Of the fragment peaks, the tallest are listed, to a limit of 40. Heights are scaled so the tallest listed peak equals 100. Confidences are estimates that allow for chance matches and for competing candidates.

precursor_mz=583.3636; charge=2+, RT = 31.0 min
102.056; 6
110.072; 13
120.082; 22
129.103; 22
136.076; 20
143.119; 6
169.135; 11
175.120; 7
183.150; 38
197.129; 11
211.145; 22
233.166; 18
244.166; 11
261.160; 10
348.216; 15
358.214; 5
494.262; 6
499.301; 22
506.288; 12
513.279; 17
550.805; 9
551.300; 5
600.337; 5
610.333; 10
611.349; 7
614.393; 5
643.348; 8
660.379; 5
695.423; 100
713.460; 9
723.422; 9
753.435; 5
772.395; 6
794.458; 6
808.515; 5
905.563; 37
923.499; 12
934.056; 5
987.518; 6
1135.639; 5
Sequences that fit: {"FLPLPVPQVR": "99%"}
PTMs: none | Calculated mass: 1164.7019 Da | Mass error: +9.2 ppm | Backbone bonds with an ion: 5 of 9 | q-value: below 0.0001 | Protein's organism: Acididesulfobacillus acetoxydans
Labelled peaks:
| m/z | ion |
|---|---|
| 175.120 | y1 |
| 499.301 | y4 |
| 695.423 | y6 |
| 348.216 | y6++ |
| 808.515 | y7 |
| 905.563 | y8 |
| 261.160 | b2 |
| 358.214 | b3 |
| 233.166 | a2 |
| 169.135 | int PV-CO |
| 183.150 | int LP-CO |
| 197.129 | int PV |
| 211.145 | int LP |
| 120.082 | Imm-F |
Probably mixed in: RLQDPLAELVKIEPK (3+, m/z 583.68): y2 244.166, b4 513.279, b5 610.333, y5 614.393, y6 713.460, b6 723.422, b7 794.458, b8 923.499

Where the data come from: Biological source: Acididesulfobacillus acetoxydans. Sample details: strain: DSM 29876; material: cells; medium: anoxic basal medium with glycerol and yeast extract; time: mid-exponential phase; treatment: sulfate as electron acceptor (20 mM sulfate). Proteolytic enzyme: trypsin. MS instrument: Orbitrap Exploris 480 | fragmentation: HCD.